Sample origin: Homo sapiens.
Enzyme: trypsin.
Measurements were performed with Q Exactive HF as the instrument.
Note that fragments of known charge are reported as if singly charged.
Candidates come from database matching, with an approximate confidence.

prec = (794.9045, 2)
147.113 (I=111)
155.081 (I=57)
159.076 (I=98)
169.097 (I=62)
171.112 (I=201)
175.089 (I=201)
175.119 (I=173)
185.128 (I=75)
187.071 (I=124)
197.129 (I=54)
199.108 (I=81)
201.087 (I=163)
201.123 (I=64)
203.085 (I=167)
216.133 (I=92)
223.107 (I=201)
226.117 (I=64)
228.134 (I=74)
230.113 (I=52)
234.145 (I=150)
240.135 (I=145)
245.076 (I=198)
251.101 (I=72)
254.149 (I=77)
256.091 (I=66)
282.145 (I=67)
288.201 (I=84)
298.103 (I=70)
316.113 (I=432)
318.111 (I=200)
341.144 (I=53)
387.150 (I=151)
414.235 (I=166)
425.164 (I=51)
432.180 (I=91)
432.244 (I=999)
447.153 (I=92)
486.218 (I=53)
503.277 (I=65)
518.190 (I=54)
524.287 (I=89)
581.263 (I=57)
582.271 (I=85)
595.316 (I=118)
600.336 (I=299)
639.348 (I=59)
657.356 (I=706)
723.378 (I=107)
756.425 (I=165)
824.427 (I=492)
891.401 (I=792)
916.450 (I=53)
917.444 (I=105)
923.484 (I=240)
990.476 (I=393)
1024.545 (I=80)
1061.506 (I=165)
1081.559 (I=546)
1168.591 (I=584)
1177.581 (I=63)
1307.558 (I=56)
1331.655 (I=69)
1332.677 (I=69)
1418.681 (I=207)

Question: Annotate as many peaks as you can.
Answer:
y1: 175.119
y4: 524.287
y5: 595.316
y6: 723.378
y7: 824.427
y8: 923.484
y9: 1024.545
y10: 1081.559
y11: 1168.591
y12: 1331.655
y13: 1418.681
b2: 171.112
b3-18: 240.135

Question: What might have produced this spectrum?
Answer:
#1 VASYSGTVTQATFTR 0.99

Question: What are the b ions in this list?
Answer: b2.

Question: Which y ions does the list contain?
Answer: y1, y4, y5, y6, y7, y8, y9, y10, y11, y12 and y13.

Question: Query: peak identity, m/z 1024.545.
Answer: m/z 1024.545 is due to y9, that is, the last 9 residues (TVTQATFTR), charge 1+.

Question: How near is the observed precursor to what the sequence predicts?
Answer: Using the theoretical m/z of 794.9019, one obtains an error of +3.2 ppm.